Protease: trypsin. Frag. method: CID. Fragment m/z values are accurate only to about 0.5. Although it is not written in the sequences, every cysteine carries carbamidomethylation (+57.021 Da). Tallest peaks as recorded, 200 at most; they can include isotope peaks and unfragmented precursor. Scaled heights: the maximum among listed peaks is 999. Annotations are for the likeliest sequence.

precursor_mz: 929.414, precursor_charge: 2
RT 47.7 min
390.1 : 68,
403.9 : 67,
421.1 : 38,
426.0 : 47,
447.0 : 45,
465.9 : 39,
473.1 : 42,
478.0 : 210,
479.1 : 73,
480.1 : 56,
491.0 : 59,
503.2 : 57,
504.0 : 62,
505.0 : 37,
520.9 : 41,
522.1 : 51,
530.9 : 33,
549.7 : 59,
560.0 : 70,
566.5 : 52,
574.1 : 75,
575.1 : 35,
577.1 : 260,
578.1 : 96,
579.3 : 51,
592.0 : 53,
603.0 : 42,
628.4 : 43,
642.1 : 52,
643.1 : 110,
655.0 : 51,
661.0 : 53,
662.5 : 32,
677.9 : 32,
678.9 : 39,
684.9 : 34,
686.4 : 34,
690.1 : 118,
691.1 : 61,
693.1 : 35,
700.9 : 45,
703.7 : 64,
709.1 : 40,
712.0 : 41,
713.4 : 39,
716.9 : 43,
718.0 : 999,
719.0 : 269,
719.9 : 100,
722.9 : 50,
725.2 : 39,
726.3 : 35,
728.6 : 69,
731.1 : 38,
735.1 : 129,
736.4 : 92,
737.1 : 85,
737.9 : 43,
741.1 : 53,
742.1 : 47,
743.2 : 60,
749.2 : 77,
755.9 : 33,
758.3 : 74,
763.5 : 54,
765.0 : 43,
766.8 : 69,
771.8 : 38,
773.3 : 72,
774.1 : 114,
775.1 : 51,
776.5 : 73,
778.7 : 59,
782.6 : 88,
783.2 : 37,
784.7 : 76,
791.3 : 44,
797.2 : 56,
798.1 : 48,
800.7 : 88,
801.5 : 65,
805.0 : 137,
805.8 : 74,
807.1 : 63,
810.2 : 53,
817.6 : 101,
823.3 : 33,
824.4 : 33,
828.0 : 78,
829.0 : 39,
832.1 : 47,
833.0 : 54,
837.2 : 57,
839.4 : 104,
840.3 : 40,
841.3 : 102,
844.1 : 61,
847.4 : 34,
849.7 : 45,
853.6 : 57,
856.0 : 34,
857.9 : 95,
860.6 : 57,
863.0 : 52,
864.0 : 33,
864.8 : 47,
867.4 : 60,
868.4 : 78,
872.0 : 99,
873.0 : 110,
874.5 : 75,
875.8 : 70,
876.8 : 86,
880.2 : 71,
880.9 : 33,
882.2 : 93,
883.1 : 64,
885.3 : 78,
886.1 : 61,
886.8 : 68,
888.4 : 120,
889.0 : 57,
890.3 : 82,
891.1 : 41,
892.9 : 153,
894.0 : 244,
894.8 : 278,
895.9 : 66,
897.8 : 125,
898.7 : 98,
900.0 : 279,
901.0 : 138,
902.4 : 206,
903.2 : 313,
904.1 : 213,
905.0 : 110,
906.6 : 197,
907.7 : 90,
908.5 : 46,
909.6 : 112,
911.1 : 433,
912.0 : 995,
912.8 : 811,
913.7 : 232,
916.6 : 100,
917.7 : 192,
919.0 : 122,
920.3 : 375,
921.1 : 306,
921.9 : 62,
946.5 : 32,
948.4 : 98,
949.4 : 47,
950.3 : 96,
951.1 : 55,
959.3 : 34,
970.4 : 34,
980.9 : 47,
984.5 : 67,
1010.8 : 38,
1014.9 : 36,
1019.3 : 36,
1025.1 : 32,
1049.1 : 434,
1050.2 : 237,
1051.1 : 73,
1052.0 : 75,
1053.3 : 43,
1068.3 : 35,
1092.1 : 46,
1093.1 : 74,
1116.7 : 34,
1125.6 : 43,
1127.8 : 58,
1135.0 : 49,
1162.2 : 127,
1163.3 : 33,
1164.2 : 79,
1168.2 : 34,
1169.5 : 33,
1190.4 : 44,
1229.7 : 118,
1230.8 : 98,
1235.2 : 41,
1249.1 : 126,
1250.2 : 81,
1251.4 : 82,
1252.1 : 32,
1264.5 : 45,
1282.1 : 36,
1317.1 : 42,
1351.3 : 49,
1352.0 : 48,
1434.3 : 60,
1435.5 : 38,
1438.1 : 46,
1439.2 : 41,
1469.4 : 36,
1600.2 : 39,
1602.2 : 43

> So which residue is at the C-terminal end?
K, that is, lysine.

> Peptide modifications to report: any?
No, there is none to report.

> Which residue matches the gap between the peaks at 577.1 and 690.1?
The interval measures 113.0 and matches leucine or isoleucine (L/I), residue mass 113.1.

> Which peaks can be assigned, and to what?
403.9: b3-NH3
478.0: y4
479.1: y4+i
491.0: b4-NH3
577.1: y5
578.1: y5+i
592.0: b5-NH3
678.9: b6-NH3
690.1: y6
691.1: y6+i
800.7: y14(2+)
805.0: y7
805.8: y7+i
920.3: precursor-H2O(2+)
1049.1: y9
1050.2: y9+i
1053.3: b9
1162.2: y10
1163.3: y10+i
1168.2: b10
1249.1: y11
1250.2: y11+i

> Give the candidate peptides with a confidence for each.
1. QEYSTSIDEDIVNCGK, probability 98%

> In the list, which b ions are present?
b9 and b10.

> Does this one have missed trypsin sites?
No, none.

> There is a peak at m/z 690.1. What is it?
mz=690.1; ion=y6; description=the last 6 residues (IVNCGK), charge 1+

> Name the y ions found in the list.
y4, y5, y6, y7, y9, y10, y11 and y14.